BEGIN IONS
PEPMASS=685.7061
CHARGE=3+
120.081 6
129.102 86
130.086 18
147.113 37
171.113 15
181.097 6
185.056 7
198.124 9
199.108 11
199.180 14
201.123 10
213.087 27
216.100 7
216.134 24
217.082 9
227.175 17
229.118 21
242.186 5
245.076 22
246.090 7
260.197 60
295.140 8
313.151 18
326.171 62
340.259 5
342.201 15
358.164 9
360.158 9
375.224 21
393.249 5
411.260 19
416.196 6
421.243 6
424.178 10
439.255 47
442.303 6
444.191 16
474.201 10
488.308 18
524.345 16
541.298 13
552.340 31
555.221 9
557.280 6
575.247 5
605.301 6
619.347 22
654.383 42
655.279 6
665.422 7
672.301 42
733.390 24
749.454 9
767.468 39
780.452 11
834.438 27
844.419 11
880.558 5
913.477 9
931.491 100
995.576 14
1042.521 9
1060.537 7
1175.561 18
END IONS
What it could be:
1) SKPDLLLLDEPTNMLDIK - 99%
PTMs: none
Molecular formula: C91H155N21O30S
Calculated mass: 2054.0969 Da
Mass error: -0.2 ppm
Explained intensity: 86%
Backbone bonds with an ion: 14 of 17
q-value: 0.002
Measured neutral mass: 2054.096 Da
Termini: one end was not made by the enzyme
Order not fixed by the main ion series: S1-K2, P3-L5
Peak identities:
y8: 931.49
y1-H2O: 129.10
int(PDL): 326.17
y2: 260.20
int(PDLL): 439.26
int(PTNMLD): 672.30
b6: 654.38
b7: 767.47
y1: 147.11
int(PDLLL): 552.34
int(PD): 213.09
y7: 834.44
b2: 216.13
y6: 733.39
int(DE): 245.08
y5: 619.35
y3: 375.22
int(DL): 229.12
y10: 1175.56
y1-NH3: 130.09
int(PTN): 313.15
y4: 488.31
int(LL): 227.18
int(PTNM): 444.19
int(DLL): 342.20
b9: 995.58
int(LL-CO): 199.18
b5: 541.30
b2-NH3: 199.11
int(DL-CO): 201.12
int(NMLD): 474.20
y9-H2O: 1042.52
b2-H2O: 198.12
y8-H2O: 913.48
int(DE-CO): 217.08
int(MLD): 360.16
b7-H2O: 749.45
int(PTN-H2O): 295.14
int(PDLLLL): 665.42
int(TN): 216.10
y9: 1060.54
int(NM): 246.09
b8: 880.56
y2-H2O: 242.19
int(LLL): 340.26

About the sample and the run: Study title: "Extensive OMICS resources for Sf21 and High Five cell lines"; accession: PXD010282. Organisms in this study: Spodoptera frugiperda and Trichoplusia ni. Sample conditions: strain: Sf21; material: cells; extract: tryptic peptides, high pH reversed-phase prefractionated; method: MaxQuant Andromeda peak list, HCD FTMS. Proteolytic enzyme: trypsin. These are deconvoluted peaks, so an ion of higher charge, the precursor included, can appear at its 1+ m/z.